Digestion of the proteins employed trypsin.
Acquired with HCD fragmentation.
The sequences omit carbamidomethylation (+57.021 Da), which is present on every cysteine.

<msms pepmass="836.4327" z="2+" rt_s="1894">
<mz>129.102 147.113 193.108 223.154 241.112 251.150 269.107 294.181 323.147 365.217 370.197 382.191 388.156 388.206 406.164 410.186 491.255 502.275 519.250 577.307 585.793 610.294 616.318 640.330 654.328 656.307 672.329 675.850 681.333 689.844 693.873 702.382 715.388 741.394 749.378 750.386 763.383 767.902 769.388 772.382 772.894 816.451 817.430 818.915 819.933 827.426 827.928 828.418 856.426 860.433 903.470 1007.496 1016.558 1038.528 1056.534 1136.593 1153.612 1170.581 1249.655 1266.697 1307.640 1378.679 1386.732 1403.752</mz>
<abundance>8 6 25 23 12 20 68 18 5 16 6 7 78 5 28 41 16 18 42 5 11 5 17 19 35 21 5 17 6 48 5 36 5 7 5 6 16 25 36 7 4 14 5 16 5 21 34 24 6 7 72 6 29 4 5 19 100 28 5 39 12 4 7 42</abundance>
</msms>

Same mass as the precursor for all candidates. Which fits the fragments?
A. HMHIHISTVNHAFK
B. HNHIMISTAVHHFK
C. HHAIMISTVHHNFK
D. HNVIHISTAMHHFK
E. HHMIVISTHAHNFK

Choice A (HMHIHISTVNHAFK). Matched b and y ion counts: 28 for A, 6 for B, 6 for C, 6 for D and 13 for E.

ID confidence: 99%
Ion assignments: 129.10 is y1-H2O, 147.11 is y1, 223.15 is int. HI-CO, 241.11 is a2, 251.15 is int. HI, 269.11 is b2, 294.18 is y2, 323.15 is int. NHA, 365.22 is y3, 382.19 is int. MHI, 388.16 is b3-H2O, 388.21 is int. HIH, 406.16 is b3, 491.26 is a4, 502.28 is y4, 519.25 is b4, 577.31 is y10^2, 585.79 is b10^2, 616.32 is y5, 654.33 is b11^2, 656.31 is b5, 681.33 is b12-NH3^2, 689.84 is b12^2, 693.87 is y12-NH3^2, 702.38 is y12^2, 715.39 is y6, 741.39 is a6, 763.38 is b13^2, 767.90 is y13^2, 769.39 is b6, 827.43 is p-H2O^2, 827.93 is p-NH3^2, 856.43 is b7, 903.47 is y8, 1016.56 is y9, 1038.53 is b9-H2O, 1056.53 is b9, 1136.59 is y10-NH3, 1153.61 is y10, 1170.58 is b10, 1249.66 is y11-NH3, 1266.70 is y11, 1307.64 is b11, 1378.68 is b12, 1386.73 is y12-NH3, 1403.75 is y12